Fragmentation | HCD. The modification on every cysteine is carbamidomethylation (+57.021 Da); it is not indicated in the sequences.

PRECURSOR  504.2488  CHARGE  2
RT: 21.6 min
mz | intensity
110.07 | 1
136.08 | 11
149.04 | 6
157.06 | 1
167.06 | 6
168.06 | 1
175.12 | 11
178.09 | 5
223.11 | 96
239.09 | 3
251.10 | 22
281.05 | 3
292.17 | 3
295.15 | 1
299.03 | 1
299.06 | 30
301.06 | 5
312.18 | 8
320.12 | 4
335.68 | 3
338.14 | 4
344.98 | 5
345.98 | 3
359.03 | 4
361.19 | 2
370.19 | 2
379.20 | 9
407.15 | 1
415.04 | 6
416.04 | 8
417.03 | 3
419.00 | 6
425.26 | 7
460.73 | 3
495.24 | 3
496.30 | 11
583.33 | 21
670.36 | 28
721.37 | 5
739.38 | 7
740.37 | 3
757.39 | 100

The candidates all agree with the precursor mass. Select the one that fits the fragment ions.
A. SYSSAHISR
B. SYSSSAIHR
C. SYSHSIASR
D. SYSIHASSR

Result: B, SYSSSAIHR.

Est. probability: 0.99
Peak identities: y1+ (175.12) | y2+ (312.18) | y3+ (425.26) | y4+ (496.30) | y5+ (583.33) | y5++ (292.17) | y6+ (670.36) | y6++ (335.68) | y7+ (757.39) | y7++ (379.20) | y8++ (460.73) | b2+ (251.10) | b3+ (338.14) | y2-NH3+ (295.15) | y7-H2O+ (739.38) | y7-NH3+ (740.37) | y7-H2O++ (370.19) | b3-H2O+ (320.12) | b4-H2O+ (407.15) | a2+ (223.11) | precursor-H2O++ (495.24) | Imm-H (110.07) | Imm-Y (136.08)